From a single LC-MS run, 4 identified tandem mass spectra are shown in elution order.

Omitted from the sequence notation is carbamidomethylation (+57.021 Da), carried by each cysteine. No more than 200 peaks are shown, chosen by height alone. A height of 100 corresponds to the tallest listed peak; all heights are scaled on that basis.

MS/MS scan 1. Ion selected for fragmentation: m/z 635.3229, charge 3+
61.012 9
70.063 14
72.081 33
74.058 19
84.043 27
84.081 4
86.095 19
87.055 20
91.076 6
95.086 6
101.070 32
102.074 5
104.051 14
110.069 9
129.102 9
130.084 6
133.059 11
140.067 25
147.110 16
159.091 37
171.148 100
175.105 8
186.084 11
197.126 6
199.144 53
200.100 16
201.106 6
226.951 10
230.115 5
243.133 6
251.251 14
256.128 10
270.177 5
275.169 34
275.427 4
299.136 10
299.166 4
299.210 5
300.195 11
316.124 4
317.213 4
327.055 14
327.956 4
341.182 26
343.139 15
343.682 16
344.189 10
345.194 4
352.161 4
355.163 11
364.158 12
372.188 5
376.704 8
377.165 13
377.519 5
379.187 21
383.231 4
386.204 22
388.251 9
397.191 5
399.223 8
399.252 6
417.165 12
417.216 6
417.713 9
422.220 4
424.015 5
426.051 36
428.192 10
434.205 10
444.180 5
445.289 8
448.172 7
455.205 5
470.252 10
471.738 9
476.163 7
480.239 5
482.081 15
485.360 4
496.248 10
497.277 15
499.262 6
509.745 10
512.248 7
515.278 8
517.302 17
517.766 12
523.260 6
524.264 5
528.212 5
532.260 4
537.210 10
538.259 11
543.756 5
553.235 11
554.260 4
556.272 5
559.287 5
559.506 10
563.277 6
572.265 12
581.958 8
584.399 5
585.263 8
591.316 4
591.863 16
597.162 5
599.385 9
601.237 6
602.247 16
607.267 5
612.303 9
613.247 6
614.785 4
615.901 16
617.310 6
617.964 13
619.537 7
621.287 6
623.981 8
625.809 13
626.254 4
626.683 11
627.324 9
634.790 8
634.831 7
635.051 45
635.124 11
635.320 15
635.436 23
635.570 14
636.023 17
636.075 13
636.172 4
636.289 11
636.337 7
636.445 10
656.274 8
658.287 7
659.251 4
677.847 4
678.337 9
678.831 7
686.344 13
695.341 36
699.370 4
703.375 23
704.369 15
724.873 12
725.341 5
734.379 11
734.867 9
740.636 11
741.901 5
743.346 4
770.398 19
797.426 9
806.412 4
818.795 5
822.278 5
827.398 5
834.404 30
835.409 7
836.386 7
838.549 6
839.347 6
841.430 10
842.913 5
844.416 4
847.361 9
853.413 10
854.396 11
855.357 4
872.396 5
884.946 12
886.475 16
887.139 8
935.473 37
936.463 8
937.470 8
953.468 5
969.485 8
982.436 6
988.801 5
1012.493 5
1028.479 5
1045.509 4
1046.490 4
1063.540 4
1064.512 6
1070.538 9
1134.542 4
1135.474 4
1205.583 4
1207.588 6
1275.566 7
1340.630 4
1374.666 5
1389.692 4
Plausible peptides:
- VVTTNPSAAQTMWEIGAK (99%)
PTMs: none
Explained intensity: 38%
Backbone bonds with an ion: 13 of 17
Protein: ABC-type cobalamin/Iron(III)-siderophore transport system, substrate-binding protein (fhuB, I3R3M4)
Protein positions: 55-72
Annotation:
147.110,y1
74.058,y1 2+
275.169,y3
388.251,y4
517.302,y5
703.375,y6
834.404,y7
417.713,y7 2+
935.473,y8
532.260,y9 2+
1134.542,y10
1205.583,y11
1389.692,y13
695.341,y13 2+
853.413,y16 2+
199.144,b2
300.195,b3
515.278,b5
699.370,b7
770.398,b8
841.430,b9
969.485,b10
1070.538,b11
129.102,y1-H2O
130.084,y1-NH3
686.344,y6-NH3
343.682,y6-NH3 2+
1045.509,y9-H2O
1046.490,y9-NH3
523.260,y9-H2O 2+
743.346,y14-H2O 2+
844.416,y16-H2O 2+
383.231,b4-H2O
497.277,b5-H2O
171.148,a2
635.320,parent 3+
256.128,internal PSA
372.188,internal AAQT
556.272,internal PSAAQT
70.063,imm. P
72.081,imm. V
84.043,imm. E-H2O
84.081,imm. K-NH3
86.095,imm. L/I
87.055,imm. N
101.070,imm. Q
104.051,imm. M
159.091,imm. W
102.074,imm. Q 13C
835.409,y7 13C

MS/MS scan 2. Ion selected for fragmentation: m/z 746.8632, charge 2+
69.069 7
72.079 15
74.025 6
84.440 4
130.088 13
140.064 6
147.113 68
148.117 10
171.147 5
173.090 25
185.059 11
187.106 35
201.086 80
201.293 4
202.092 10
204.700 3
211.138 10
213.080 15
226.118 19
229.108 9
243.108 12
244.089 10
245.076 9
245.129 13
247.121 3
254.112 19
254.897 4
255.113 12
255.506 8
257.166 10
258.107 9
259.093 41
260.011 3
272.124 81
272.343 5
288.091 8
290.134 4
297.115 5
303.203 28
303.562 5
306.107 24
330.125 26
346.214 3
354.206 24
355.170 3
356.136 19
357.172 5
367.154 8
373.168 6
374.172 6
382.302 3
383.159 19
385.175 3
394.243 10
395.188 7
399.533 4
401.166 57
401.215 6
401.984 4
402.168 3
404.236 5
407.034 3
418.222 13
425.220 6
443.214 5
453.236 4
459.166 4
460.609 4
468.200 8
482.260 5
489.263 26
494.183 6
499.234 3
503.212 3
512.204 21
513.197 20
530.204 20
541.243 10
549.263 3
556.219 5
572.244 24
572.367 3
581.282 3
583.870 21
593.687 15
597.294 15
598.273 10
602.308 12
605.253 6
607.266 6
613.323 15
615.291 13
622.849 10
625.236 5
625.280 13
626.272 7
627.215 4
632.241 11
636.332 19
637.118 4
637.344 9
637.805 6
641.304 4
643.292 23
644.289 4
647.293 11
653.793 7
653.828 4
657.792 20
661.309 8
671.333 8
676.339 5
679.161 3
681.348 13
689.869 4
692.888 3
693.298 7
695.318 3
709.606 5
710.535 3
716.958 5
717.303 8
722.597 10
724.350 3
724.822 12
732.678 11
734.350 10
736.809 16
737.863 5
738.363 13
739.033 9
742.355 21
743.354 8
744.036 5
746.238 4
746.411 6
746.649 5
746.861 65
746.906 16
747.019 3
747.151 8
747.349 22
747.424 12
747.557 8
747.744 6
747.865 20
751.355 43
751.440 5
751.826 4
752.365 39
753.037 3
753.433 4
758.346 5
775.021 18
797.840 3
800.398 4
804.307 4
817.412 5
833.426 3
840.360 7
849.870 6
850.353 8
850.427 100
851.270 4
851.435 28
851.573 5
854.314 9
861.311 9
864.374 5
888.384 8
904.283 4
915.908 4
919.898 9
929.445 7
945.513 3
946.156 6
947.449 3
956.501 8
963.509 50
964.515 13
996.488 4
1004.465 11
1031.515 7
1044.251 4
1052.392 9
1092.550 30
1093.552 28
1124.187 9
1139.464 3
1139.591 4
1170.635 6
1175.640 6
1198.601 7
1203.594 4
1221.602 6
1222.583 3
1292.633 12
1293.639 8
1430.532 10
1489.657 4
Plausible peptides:
- EAAEELVDFADGVK (99%)
PTMs: none
Explained intensity: 47%
Backbone bonds with an ion: 11 of 13
Protein: Inosine-5'-monophosphate dehydrogenase (guaB, I3R435)
Protein positions: 293-306
Annotation:
147.113,y1
303.203,y3
418.222,y4
489.263,y5
636.332,y6
751.355,y7
850.427,y8
963.509,y9
482.260,y9 2+
1092.550,y10
1221.602,y11
1292.633,y12
201.086,b2
272.124,b3
401.166,b4
530.204,b5
643.292,b6
742.355,b7
1004.465,b9
130.088,y1-NH3
945.513,y9-H2O
1203.594,y11-H2O
637.805,y12-H2O 2+
254.112,b3-H2O
383.159,b4-H2O
512.204,b5-H2O
625.280,b6-H2O
724.350,b7-H2O
173.090,a2
373.168,a4
615.291,a6
737.863,parent-H2O 2+
746.861,parent 2+
259.093,internal EE
330.125,internal AEE
443.214,internal AEEL
72.079,imm. V
148.117,y1 13C
402.168,b4 13C
644.289,b6 13C
743.354,b7 13C
851.435,y8 13C
964.515,y9 13C
1093.552,y10 13C
1293.639,y12 13C

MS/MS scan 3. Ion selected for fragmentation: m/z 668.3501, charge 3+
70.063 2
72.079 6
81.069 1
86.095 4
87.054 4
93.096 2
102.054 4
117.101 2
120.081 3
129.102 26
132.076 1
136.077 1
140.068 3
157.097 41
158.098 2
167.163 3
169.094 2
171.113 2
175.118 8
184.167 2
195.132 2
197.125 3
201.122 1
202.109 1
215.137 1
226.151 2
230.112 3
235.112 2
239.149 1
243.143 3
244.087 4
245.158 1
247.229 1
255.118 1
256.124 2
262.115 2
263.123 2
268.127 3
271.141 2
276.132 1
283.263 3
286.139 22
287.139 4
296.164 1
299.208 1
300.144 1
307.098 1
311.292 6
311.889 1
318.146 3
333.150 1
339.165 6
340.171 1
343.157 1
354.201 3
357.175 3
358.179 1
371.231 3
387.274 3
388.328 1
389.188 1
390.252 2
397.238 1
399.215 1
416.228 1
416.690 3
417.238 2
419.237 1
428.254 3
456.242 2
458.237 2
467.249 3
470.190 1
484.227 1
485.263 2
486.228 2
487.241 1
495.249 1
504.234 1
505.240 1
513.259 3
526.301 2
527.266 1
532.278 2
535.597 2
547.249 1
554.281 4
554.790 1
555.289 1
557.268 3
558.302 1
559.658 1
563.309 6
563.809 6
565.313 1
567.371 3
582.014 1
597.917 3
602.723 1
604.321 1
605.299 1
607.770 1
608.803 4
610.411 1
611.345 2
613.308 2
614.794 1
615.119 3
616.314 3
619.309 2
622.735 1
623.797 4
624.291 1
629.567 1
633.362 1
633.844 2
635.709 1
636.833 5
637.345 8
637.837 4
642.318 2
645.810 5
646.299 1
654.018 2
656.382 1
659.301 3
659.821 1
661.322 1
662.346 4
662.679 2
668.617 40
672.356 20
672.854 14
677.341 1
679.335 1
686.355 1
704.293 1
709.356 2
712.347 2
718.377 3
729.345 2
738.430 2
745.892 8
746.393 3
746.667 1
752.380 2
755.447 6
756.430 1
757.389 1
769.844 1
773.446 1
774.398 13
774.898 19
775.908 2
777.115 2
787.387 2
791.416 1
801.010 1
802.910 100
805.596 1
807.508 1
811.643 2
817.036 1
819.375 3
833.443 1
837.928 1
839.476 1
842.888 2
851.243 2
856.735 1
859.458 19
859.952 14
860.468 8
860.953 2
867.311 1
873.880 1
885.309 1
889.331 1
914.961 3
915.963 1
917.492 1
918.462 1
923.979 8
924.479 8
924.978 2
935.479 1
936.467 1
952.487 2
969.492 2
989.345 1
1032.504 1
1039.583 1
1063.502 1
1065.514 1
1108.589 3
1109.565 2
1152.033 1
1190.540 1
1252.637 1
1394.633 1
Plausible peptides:
- GVELGGFAFPGTDRPDLVR (99%)
PTMs: none
Explained intensity: 57%
Backbone bonds with an ion: 12 of 18
Protein: Tryptophanase (tnaA, I3R0J3)
Protein positions: 374-392
Annotation:
175.118,y1
387.274,y3
755.447,y6
563.309,y10 2+
636.833,y11 2+
672.356,y12 2+
745.892,y13 2+
774.398,y14 2+
802.910,y15 2+
859.458,y16 2+
923.979,y17 2+
616.314,y17 3+
157.097,b2
286.139,b3
399.215,b4
456.242,b5
513.259,b6
1032.504,b11
914.961,b18 2+
485.263,y4-NH3
243.143,y4-NH3 2+
738.430,y6-NH3
1108.589,y10-NH3
554.790,y10-NH3 2+
268.127,b3-H2O
495.249,b6-H2O
642.318,b7-H2O
129.102,a2
662.346,parent-H2O 3+
171.113,internal LG
276.132,internal GFA
357.175,internal ELGG
70.063,imm. P
72.079,imm. V
86.095,imm. L/I
102.054,imm. E
120.081,imm. F
358.179,internal ELGG 13C
555.289,y10-NH3 2+ 13C
563.809,y10 2+ 13C
662.679,parent-H2O 3+ 13C
672.854,y12 2+ 13C
746.393,y13 2+ 13C
774.898,y14 2+ 13C
859.952,y16 2+ 13C
924.479,y17 2+ 13C
924.978,y17 2+ 13C2

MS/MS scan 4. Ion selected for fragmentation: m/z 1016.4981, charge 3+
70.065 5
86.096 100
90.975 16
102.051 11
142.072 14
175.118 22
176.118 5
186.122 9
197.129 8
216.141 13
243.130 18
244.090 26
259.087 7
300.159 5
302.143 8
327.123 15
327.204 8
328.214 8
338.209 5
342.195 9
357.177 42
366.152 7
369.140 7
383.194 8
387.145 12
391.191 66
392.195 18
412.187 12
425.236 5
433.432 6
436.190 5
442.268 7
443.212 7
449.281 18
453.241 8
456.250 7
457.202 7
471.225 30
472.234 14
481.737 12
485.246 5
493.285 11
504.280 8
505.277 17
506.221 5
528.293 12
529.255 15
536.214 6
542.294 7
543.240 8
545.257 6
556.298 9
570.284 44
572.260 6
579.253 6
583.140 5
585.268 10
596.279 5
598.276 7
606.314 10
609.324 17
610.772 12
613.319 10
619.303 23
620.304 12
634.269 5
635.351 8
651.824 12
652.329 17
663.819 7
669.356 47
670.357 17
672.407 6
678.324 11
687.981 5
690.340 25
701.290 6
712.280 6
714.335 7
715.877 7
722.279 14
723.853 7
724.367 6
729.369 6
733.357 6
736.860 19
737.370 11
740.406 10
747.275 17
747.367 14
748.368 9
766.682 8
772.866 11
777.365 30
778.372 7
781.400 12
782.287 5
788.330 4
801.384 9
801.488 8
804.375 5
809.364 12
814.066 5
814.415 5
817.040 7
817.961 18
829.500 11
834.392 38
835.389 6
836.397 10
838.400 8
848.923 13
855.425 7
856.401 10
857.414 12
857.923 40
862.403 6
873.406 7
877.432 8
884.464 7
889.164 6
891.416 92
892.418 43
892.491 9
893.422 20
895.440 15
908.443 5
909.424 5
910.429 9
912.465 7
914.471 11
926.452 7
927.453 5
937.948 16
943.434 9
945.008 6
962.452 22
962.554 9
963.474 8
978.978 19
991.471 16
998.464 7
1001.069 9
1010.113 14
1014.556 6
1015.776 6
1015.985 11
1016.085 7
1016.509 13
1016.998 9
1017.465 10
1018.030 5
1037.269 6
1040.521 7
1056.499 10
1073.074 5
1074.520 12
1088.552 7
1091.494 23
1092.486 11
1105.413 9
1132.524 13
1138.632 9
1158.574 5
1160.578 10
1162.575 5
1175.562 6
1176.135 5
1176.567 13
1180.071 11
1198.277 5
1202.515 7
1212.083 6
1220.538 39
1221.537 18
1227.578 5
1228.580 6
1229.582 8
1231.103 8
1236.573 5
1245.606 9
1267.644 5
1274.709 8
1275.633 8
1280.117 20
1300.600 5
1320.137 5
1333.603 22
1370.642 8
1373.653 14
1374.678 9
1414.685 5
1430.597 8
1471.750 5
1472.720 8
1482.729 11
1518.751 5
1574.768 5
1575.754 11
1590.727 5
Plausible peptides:
- NELNVVADAFTAGAVELIEEAGGSADLSER (99%)
PTMs: none
Explained intensity: 45%
Backbone bonds with an ion: 23 of 29
Protein: Large ribosomal subunit protein uL15 (rplO, I3R7N7)
Protein positions: 117-146
Annotation:
175.118,y1
391.191,y3
504.280,y4
619.303,y5
690.340,y6
777.365,y7
834.392,y8
891.416,y9
962.452,y10
481.737,y10 2+
1091.494,y11
1220.538,y12
610.772,y12 2+
1333.603,y13
723.853,y14 2+
1575.754,y15
244.090,b2
357.177,b3
471.225,b4
570.284,b5
669.356,b6
855.425,b8
926.452,b9
1245.606,b12
1373.653,b14
1472.720,b15
873.406,y9-H2O
1202.515,y12-H2O
978.978,y20-H2O 2+
1231.103,y25-NH3 2+
1280.117,y26-H2O 2+
652.329,b6-NH3
838.400,b8-NH3
908.443,b9-H2O
909.424,b9-NH3
1056.499,b10-NH3
1227.578,b12-H2O
1228.580,b12-NH3
542.294,a5
327.204,internal LNV
443.212,internal IEEA
86.096,imm. L/I
392.195,y3 13C
620.304,y5 13C
670.357,b6 13C
778.372,y7 13C
835.389,y8 13C
892.418,y9 13C
893.422,y9 13C2
927.453,b9 13C
1221.537,y12 13C
1229.582,b12-NH3 13C

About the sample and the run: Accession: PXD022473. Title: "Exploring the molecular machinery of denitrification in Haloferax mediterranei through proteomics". Sample organism: Haloferax mediterranei ATCC 33500. Sample details: strain: R-4 (ATCC 33500); material: membrane fraction (detergent micelles); genotype: wild type; treatment: anaerobic with 50 mM nitrate (denitrifying); time: 6 days anaerobic incubation; medium: 20% salt water with 0.5% yeast extract; extract: Triton X-100 solubilised membrane proteins; method: reversed-phase peptide LC, positive ESI QTOF, Auto MS/MS. Digested with trypsin. MS2 fragmentation method: CID.